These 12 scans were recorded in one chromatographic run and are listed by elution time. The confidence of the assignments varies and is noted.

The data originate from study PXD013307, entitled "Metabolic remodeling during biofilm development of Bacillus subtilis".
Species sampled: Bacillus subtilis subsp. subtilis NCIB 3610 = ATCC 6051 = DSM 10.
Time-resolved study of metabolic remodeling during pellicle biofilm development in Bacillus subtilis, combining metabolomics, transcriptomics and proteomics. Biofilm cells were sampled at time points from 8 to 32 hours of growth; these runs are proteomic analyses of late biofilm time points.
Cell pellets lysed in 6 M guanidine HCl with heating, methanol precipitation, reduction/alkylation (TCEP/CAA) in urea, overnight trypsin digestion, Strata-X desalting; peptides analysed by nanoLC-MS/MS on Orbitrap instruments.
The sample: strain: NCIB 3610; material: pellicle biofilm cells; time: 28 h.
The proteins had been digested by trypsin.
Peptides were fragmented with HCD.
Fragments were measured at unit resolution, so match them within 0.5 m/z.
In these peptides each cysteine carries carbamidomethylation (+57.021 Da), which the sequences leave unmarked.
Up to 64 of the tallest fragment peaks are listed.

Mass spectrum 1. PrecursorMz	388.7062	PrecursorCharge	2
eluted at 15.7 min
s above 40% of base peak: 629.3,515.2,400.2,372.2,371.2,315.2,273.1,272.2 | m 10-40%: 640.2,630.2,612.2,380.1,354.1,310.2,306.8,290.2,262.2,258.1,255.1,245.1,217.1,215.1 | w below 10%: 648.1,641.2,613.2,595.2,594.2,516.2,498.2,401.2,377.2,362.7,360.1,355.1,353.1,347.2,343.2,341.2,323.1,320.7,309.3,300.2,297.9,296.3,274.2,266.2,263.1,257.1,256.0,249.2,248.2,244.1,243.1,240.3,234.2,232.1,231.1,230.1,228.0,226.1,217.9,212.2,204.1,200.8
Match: unknown
Neutral mass: 775.398 Da

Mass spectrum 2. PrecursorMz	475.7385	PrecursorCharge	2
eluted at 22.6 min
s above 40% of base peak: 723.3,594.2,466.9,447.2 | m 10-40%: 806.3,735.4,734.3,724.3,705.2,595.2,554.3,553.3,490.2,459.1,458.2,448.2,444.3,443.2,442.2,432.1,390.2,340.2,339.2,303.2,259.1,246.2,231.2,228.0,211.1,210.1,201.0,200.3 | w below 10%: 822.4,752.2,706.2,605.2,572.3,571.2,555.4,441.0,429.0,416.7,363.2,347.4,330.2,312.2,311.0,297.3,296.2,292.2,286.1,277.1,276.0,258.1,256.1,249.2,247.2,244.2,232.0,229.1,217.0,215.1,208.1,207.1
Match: QVEFGSAGR
Est. probability: 99%
Precursor error: +0.7 ppm
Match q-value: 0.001
Neutral mass: 949.462 Da
Fragment annotation:
ion	m/z
b2-18	210.1
b2	228.0
y2	232.0
y3-17	286.1
y3	303.2
y4	390.2
y5	447.2
y5 13C	448.2
precursor-18^2+	466.9
y6	594.2
y6 13C	595.2
y7-18	705.2
y7	723.3
y7 13C	724.3
y8	822.4

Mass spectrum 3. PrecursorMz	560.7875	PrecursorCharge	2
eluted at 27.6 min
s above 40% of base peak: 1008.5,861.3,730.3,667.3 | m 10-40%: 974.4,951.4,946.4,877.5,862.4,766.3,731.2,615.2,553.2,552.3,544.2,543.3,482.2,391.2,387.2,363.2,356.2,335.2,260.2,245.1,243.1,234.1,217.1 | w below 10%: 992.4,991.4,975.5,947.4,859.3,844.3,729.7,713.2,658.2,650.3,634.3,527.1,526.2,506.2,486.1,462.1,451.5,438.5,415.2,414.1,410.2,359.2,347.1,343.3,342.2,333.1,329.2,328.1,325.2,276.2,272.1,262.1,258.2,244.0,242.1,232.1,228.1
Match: KMNIKDEDK
Est. probability: 95%
Precursor error: +0.9 ppm
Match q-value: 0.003
Neutral mass: 1119.560 Da
Fragment annotation:
ion	m/z
a2	232.1
b2-18	242.1
b2-17	243.1
b2	260.2
y2	262.1
b3-18	356.2
y3	391.2
y4	506.2
b5	615.2
y5	634.3
b6-17	713.2
b6	730.3
b6 13C	731.2
y7-17	844.3
b7	859.3
y7	861.3
y7 13C	862.4
b8	974.4
b8 13C	975.5

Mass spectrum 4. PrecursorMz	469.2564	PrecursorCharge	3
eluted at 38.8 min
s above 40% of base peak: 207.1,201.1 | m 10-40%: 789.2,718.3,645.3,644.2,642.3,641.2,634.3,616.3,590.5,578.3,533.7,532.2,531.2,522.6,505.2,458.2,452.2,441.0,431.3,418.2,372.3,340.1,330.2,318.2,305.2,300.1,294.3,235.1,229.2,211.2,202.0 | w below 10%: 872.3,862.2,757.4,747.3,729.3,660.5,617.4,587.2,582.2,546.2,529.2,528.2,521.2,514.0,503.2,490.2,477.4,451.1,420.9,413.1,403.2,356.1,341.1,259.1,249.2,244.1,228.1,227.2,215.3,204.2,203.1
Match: none found
Neutral mass: 1404.747 Da

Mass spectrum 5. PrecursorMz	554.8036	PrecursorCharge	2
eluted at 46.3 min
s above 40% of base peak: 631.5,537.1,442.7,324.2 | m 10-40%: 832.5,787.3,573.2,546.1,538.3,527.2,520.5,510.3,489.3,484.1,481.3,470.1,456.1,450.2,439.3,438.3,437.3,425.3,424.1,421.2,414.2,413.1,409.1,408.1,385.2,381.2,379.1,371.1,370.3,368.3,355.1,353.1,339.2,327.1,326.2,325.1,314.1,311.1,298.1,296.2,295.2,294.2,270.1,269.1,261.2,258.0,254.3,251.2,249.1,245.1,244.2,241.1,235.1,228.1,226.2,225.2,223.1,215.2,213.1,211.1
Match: no reliable match
Neutral mass: 1107.593 Da

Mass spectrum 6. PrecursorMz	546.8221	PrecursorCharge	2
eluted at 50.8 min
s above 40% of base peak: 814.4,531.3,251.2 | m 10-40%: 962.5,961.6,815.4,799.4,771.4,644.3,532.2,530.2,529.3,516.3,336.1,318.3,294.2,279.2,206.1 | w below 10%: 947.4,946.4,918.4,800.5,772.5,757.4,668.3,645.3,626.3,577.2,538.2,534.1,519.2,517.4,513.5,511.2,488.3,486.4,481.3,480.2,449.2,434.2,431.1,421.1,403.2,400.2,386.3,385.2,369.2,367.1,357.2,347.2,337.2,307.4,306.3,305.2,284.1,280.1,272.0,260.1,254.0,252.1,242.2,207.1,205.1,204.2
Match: RLVFPWFK
Est. probability: 55%
Other candidates: something unlisted [45%]
Neutral mass: 1091.630 Da
Fragment annotation:
ion	m/z
a2	242.2
y2	294.2
b3	369.2
y3	480.2
b4	516.3
b4 13C	517.4
y4	577.2
a6	771.4
b6	799.4
b6 13C	800.5
b7	946.4
b7 13C	947.4

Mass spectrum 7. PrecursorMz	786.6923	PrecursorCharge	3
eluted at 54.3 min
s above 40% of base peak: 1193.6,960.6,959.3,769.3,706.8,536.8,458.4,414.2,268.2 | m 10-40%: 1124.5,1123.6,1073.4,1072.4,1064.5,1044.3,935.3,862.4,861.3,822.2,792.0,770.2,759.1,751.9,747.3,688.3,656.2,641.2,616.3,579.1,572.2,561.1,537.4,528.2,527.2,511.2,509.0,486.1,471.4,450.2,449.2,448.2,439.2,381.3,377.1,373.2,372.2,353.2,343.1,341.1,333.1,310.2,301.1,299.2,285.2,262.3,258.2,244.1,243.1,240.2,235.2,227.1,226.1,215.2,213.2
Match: REGDNESGNLYYVNWLDWK
Est. probability: 90%
Precursor error: -6.9 ppm
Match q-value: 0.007
Protein match: Uncharacterized protein YjcN (yjcN, O31636)
Neutral mass: 2357.055 Da
Fragment annotation:
ion	m/z
a2	258.2
y2	333.1
b3	343.1
y3	448.2
b10^2+	536.8
y4	561.1
b5	572.2
y5	747.3
y6	861.3
b9	959.3
y7	960.6
b10	1072.4
b10 13C	1073.4
y8	1123.6

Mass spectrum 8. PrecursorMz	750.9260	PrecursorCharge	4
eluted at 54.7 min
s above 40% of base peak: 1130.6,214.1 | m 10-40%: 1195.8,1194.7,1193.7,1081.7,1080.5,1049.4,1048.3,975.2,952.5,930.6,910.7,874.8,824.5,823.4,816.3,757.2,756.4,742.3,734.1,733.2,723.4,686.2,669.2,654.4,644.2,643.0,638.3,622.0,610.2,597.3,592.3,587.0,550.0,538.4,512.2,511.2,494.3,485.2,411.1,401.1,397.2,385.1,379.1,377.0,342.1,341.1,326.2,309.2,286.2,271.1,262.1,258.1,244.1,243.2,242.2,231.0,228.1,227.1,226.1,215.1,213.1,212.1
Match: no peptide assigned
Neutral mass: 2999.675 Da

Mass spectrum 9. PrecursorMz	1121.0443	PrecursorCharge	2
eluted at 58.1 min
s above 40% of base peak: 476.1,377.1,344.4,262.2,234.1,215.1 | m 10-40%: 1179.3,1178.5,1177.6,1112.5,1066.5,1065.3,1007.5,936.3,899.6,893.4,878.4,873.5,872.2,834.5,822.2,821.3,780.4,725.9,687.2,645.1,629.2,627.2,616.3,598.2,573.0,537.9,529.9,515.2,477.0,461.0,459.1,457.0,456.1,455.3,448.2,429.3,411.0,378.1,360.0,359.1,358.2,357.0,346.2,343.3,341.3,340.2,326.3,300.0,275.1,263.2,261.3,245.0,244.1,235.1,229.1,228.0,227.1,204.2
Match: unidentified
Neutral mass: 2240.074 Da

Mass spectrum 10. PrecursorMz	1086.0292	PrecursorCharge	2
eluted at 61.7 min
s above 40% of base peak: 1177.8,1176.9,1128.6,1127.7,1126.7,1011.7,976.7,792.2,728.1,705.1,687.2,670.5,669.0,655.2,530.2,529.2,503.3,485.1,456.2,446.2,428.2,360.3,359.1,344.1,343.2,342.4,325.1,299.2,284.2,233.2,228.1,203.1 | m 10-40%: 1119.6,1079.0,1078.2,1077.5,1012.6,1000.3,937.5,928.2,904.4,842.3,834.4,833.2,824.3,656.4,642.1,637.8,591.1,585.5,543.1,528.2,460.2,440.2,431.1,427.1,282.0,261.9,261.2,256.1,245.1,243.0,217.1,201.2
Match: no confident match
Neutral mass: 2170.044 Da

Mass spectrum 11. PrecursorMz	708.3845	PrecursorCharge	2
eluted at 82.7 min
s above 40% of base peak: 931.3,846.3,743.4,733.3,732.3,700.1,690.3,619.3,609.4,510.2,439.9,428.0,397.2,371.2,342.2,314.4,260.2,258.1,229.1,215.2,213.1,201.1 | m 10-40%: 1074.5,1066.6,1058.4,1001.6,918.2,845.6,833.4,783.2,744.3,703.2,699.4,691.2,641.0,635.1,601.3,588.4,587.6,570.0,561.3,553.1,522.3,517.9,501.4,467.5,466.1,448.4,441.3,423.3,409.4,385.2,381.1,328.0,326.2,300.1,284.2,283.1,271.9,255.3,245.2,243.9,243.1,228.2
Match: IEDDPARPVYIK
Est. probability: 45%
Other candidates: something unlisted [55%]
Neutral mass: 1414.754 Da
Fragment annotation:
ion	m/z
a2	215.2
b2	243.1
y2	260.2
y3	423.3
y4	522.3
b5	570.0
y10^2+	587.6
y5-18	601.3
y5	619.3
precursor-18^2+	699.4
y7	846.3
y9	1058.4

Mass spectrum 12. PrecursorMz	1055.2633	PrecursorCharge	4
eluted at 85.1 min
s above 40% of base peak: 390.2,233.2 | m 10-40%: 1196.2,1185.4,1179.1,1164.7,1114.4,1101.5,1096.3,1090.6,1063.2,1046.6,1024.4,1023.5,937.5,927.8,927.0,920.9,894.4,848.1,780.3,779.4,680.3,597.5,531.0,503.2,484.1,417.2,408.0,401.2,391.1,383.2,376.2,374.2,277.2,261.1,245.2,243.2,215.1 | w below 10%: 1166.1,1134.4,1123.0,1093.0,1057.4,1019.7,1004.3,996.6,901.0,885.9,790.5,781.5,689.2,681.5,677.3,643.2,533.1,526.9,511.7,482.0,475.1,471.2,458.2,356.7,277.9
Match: none found
Neutral mass: 4217.024 Da